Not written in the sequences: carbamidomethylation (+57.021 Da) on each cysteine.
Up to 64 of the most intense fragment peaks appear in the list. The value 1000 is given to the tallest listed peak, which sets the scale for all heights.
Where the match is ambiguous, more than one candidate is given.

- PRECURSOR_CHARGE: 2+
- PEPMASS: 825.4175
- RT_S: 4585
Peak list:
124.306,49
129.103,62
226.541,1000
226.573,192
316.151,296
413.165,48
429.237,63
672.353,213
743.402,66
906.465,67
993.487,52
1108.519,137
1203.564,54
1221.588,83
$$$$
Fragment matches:
* 672.353 = y(6)+
* 743.402 = y(7)+
* 906.465 = y(8)+
* 993.487 = y(9)+
* 1108.519 = y(10)+
* 1221.588 = y(11)+
* 316.151 = b(3)+
* 429.237 = b(4)+
* 129.103 = y(1)-H2O+
* 413.165 = int PEAD
Rank 1: SDLLIDSYAPEADLK
ID confidence: 99%
Runners-up: none
Modified residues: none; Calculated monoisotopic mass: 1648.8196 Da; Mass error: +0.5 ppm; Intensity explained: 46%; Bond coverage: 7 of 14; From protein: Rho-GAP domain-containing protein (FOMPIDRAFT_1023391, S8EDN0); Order not fixed by the main ion series: S1-L3, P10-K15

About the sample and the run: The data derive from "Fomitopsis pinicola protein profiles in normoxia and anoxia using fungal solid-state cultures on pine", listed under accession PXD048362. The material is from Fomitopsis pinicola. Proteins were subjected to digestion with trypsin. Data were collected on Orbitrap Exploris 480.